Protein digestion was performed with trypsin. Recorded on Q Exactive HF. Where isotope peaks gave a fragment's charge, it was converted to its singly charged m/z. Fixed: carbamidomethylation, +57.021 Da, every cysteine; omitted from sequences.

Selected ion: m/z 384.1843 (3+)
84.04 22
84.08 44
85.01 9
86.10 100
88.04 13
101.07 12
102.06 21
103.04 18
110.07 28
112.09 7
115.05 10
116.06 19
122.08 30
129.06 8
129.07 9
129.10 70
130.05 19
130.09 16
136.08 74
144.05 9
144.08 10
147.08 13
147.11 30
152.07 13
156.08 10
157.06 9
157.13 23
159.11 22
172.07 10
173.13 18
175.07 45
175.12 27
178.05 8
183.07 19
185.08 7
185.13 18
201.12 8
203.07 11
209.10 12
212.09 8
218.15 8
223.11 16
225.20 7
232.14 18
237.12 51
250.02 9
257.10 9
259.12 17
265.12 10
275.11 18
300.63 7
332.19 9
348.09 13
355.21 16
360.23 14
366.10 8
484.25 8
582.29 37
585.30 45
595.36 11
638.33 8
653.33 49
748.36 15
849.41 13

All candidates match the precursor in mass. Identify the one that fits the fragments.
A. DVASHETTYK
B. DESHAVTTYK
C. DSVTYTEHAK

C, that is, DSVTYTEHAK. Series b and y, matched ions: 1 for A, 1 for B and 8 for C.

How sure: very strong
Fragment matches: {"147.11": "y1+", "218.15": "y2+", "355.21": "y3+", "484.25": "y4+", "585.30": "y5+", "748.36": "y6+", "849.41": "y7+", "203.07": "b2+", "129.10": "y1-H2O+", "130.09": "y1-NH3+", "201.12": "y2-NH3+", "88.04": "a1+", "175.07": "a2+", "84.04": "Imm-E-H2O", "84.08": "Imm-K-NH3", "102.06": "Imm-E", "110.07": "Imm-H", "136.08": "Imm-Y"}